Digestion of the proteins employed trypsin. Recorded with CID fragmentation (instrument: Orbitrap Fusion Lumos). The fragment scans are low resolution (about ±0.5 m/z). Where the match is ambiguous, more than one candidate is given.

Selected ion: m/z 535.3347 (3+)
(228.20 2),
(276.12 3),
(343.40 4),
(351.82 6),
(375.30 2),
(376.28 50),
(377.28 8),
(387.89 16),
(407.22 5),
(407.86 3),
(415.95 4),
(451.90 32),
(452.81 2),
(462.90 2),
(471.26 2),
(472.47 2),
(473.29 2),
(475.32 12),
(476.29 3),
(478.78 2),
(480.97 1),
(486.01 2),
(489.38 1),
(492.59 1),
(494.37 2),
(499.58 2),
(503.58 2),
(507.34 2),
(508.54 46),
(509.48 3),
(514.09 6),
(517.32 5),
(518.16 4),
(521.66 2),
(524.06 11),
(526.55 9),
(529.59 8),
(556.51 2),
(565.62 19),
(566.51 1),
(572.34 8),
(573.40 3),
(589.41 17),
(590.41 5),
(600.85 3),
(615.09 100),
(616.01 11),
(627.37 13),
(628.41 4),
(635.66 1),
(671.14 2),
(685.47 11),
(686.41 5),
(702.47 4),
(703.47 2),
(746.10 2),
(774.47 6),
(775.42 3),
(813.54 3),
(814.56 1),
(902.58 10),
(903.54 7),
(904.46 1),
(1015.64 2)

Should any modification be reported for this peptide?
Yes, modified as follows: a TMT 6/10/11-plex tag on the N-terminus and a TMT 6/10/11-plex tag on K10.

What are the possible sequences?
{"(+229.16)-IGNIFQLNVK(+229.16)": "very high"}

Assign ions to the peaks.
343.40 b1; 351.82 y4^2+; 376.28 y1; 377.28 y1 iso1; 387.89 b5^2+; 415.95 y5^2+; 451.90 b6^2+; 475.32 y2; 476.29 y2 iso1; 508.54 b7^2+; 565.62 b8^2+; 572.34 y3-NH3; 573.40 y3-NH3 iso1; 589.41 y3; 590.41 y3 iso1; 615.09 b9^2+; 627.37 b4; 628.41 b4 iso1; 685.47 y4-NH3; 686.41 y4-NH3 iso1; 702.47 y4; 703.47 y4 iso1; 774.47 b5; 775.42 b5 iso1; 813.54 y5-NH3; 814.56 y5-NH3 iso1; 902.58 b6; 903.54 b6 iso1; 1015.64 b7